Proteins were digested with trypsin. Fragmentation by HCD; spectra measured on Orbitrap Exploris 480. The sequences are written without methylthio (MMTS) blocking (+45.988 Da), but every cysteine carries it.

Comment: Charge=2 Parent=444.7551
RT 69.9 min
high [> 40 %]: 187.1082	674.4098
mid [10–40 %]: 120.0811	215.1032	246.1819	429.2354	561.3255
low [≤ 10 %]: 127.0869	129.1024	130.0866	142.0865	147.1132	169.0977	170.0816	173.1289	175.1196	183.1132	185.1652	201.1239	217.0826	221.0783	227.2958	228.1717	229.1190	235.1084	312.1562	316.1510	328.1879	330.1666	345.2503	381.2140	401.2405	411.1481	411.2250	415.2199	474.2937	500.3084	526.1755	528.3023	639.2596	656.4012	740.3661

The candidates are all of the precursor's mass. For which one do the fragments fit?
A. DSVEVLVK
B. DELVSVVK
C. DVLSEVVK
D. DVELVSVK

C
A count of matched b and y ions gives 2 for A, 3 for B, 9 for C and 4 for D.

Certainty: 99%
Peak assignments: y1 (147.1132), y2 (246.1819), y3 (345.2503), y4 (474.2937), y5 (561.3255), y6 (674.4098), b2 (215.1032), b3 (328.1879), b4 (415.2199), y1-H2O (129.1024), y1-NH3 (130.0866), y2-H2O (228.1717), y6-H2O (656.4012), a2 (187.1082), internal-LS-CO (173.1289), internal-LS-H2O (183.1132), internal-LS (201.1239), internal-SE (217.0826), internal-EV (229.1190), internal-LSE-H2O (312.1562), internal-SEV (316.1510), internal-LSE (330.1666), internal-VLSE (429.2354)